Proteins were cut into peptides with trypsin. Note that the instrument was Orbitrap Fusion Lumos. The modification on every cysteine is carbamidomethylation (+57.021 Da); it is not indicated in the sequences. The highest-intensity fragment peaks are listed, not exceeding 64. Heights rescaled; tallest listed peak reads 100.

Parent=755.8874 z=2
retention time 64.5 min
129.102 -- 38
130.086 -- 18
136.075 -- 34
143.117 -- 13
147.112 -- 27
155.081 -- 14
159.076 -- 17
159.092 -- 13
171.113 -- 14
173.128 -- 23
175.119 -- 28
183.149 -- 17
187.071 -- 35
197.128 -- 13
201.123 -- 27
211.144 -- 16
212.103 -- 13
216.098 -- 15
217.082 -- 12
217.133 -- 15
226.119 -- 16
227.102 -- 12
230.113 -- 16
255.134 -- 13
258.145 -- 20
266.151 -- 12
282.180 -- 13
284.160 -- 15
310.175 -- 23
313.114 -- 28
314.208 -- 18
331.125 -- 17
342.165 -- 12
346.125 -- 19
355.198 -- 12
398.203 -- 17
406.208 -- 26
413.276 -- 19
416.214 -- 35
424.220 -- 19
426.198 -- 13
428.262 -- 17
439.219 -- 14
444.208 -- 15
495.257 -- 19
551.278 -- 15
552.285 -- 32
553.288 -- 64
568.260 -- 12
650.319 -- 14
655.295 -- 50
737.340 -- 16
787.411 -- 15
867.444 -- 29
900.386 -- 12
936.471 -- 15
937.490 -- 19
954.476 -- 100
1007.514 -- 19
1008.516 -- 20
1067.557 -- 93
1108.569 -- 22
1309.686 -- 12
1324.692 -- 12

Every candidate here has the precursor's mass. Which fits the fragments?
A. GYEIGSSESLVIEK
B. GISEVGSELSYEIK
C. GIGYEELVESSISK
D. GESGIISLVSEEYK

Answer D: GESGIISLVSEEYK. In terms of matched b and y ions, the counts are 1 for A, 3 for B, 2 for C and 12 for D.

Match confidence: 0.99
Assignments:
129.102 → y1-H2O
130.086 → y1-NH3
136.075 → Y immonium
143.117 → int(GI-CO)
147.112 → y1
159.076 → a2
171.113 → int(GI)
173.128 → int(IS-CO)
187.071 → b2
201.123 → int(IS)
217.082 → int(ES)
258.145 → int(SGI)
310.175 → y2
313.114 → b4-H2O
314.208 → int(IIS)
331.125 → b4
346.125 → int(SEE)
413.276 → int(ISLV)
416.214 → a5
426.198 → b5-H2O
439.219 → y3
444.208 → b5
568.260 → y4
655.295 → y5
737.340 → y6-NH3
867.444 → y7
936.471 → y8-H2O
954.476 → y8
1067.557 → y9
1324.692 → y12